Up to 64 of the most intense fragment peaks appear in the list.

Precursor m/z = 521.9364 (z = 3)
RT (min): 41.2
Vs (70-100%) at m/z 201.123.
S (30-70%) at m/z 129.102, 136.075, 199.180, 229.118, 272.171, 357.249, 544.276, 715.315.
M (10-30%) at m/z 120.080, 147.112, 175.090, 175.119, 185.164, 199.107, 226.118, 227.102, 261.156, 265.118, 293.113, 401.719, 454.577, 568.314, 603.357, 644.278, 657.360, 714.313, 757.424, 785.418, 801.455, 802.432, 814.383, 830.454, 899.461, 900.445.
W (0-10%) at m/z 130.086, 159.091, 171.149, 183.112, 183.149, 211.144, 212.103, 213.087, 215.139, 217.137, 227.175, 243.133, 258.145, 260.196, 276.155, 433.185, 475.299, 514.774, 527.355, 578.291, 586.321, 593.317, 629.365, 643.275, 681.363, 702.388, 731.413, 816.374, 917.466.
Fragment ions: 136.075 imm(Y), 175.090 a2, 175.119 y1, 454.577 y12^3, 475.299 y4, 568.314 y10^2, 603.357 y5, 681.363 y12^2, 731.413 y6
Potential peptides:
#1 MAPEYGALQQATKR 0.90
Modifications: none
Molecular formula: C67H110N20O21S
Monoisotopic mass: 1562.7875 Da
Precursor error: -0.1 ppm
Matched intensity: 13%
Observed mass: 1562.787 Da
Order not fixed by the main ion series: M1-A2, P3-E4, Y5-L8, A11-K13

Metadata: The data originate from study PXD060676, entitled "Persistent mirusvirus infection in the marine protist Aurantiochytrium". The protease used was trypsin. Instrument: Orbitrap Fusion Lumos (fragmentation by HCD).